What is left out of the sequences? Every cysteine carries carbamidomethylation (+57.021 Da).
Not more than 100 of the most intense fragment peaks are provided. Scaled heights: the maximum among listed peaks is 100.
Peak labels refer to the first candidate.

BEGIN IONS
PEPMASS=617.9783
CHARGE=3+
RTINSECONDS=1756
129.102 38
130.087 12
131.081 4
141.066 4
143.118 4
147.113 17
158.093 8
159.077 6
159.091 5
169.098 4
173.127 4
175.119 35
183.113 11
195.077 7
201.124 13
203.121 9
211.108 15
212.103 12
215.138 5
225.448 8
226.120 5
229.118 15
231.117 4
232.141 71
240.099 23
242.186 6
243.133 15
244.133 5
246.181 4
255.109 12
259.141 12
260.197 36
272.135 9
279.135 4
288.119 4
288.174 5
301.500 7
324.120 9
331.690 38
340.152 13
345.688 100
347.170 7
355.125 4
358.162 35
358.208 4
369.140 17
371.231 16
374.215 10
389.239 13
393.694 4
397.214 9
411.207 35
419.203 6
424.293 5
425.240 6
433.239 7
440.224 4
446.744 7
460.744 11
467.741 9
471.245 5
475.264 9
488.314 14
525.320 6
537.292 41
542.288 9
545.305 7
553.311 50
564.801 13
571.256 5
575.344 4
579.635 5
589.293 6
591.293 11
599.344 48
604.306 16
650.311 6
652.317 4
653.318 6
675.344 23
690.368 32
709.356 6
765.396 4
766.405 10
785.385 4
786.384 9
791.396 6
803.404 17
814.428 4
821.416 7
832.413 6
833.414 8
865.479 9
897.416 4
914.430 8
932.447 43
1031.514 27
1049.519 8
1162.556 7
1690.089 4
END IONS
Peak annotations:
y1 +R 175.119
y2 +G 232.141
y3 +D 347.170
y4 +K 475.264
y5 +E 604.306
y6 +A 675.344
y7 +Q 803.404
y8 +E 932.447
y9 +V 1031.514
y10 +M 1162.556
y11^2 +H 650.311
y15^3 579.635
b2 +DR 272.135
b4 +PA 440.224
b5 +L 553.311
b6 +H 690.368
b6^2 345.688
b7 +M 821.416
b7^2 411.207
b8^2 +V 460.744
b9 +E 1049.519
b10^2 +Q 589.293
y1-17 158.093
y7-18 785.385
y7-17^2 393.694
y8-18 914.430
b2-17 255.109
b4-17^2 212.103
PA internal 169.098
VE-28 internal 201.124
MV-28 internal 203.121
VE-18 internal 211.108
VE internal 229.118
MV internal 231.117
Sequences that fit:
1) DRPALHMVEQAEKDGR: 99%
Mods: none; Molecular formula: C76H126N26O26S; Calculated mass: 1850.9057 Da; Mass error: +4.0 ppm; Backbone bonds with an ion: 14 of 15; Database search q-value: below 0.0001; Source protein: Cysteine synthase (OGH68_13190, A0ABY6I5S5); Species: Streptomyces peucetius; Order taken from the database: P3-A4

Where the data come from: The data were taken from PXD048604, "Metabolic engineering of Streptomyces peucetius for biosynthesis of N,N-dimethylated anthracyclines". The biological material was derived from Streptomyces peucetius subsp. caesius. The digesting enzyme was trypsin. Instrument and fragmentation method: Q Exactive HF, HCD.